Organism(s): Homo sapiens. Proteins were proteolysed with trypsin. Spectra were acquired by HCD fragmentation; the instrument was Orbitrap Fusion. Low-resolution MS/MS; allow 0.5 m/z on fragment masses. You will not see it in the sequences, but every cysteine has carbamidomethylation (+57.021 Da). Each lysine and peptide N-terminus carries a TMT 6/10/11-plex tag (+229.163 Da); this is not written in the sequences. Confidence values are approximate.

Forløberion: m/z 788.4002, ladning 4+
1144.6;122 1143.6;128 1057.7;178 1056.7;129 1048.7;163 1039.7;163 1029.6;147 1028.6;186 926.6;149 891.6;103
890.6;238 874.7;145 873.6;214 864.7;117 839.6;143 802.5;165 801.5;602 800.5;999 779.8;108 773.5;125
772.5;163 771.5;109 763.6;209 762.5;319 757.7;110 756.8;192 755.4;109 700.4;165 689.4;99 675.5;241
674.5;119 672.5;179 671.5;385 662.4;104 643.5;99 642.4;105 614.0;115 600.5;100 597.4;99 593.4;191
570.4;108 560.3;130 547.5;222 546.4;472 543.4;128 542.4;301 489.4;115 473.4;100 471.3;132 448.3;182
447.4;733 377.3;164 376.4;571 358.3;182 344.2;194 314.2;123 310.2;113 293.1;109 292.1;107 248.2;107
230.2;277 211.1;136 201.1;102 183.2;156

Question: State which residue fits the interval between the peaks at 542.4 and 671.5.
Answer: The gap amounts to 129.1; the matching residue is glutamate (E) at residue mass 129.0.

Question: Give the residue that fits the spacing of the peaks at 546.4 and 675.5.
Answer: The peaks are 129.1 apart, matching glutamate (E) with residue mass 129.0.

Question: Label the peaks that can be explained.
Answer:
m/z 376.4: y1
m/z 447.4: y2
m/z 546.4: y3
m/z 675.5: y4
m/z 762.5: y5
m/z 890.6: y6
m/z 358.3: b1
m/z 542.4: b3
m/z 671.5: b4
m/z 800.5: b5
m/z 1028.6: b7
m/z 1143.6: b8
m/z 1056.7: y8-H2O
m/z 1057.7: y8-NH3
m/z 772.5: a5
m/z 873.6: b14++ or y6-NH3
m/z 377.3: y1 isotope
m/z 448.3: y2 isotope
m/z 543.4: b3 isotope
m/z 547.5: y3 isotope
m/z 672.5: b4 isotope
m/z 801.5: b5 isotope
m/z 891.6: y6 isotope
m/z 1029.6: b7 isotope

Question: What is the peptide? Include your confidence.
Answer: QLAEEPMDTDQGNSMLSAIQSEVAK
ID confidence: 0.99

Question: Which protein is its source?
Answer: Isoform 2 of Ubiquitin carboxyl-terminal hydrolase isozyme L5 (UCHL5, Q9Y5K5-2), residues 241 to 265.

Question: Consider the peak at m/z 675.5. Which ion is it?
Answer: It is y4 at m/z 675.5: the last 4 residues (EVAK), charge 1+.